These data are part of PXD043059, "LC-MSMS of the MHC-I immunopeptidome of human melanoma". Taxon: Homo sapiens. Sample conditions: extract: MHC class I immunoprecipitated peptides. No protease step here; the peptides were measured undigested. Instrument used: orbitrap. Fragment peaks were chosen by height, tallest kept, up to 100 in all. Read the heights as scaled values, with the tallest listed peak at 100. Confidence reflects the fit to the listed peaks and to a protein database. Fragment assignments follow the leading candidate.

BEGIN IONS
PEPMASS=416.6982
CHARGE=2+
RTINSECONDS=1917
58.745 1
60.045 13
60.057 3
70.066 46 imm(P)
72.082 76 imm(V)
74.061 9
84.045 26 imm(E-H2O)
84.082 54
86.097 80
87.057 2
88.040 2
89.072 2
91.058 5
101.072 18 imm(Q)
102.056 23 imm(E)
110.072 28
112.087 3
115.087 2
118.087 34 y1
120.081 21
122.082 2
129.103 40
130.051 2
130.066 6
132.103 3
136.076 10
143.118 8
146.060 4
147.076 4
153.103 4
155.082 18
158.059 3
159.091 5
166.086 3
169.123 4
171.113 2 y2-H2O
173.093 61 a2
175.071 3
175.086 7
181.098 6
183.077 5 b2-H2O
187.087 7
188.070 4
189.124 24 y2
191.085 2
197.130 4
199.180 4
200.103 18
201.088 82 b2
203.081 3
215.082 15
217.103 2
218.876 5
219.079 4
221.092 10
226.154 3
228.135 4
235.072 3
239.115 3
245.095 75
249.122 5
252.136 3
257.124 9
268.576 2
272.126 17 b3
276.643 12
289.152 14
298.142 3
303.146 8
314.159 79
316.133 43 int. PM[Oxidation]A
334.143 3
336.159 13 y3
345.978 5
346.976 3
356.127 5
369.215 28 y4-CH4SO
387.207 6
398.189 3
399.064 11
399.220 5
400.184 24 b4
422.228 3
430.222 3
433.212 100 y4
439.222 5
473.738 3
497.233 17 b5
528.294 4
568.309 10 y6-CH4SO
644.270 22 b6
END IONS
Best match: AEAQPM[Oxidation]AV [0.99]
Molecular formula: C34H57N9O13S; Calculated monoisotopic mass: 831.3797 Da; Matched intensity: 48%; Cleavages seen: 6 of 7; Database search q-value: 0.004; Source protein: Protein PML (PML, P29590); Position in protein: 435-442; Neutral mass: 831.382 Da; Residues whose order the peaks leave open: A1-E2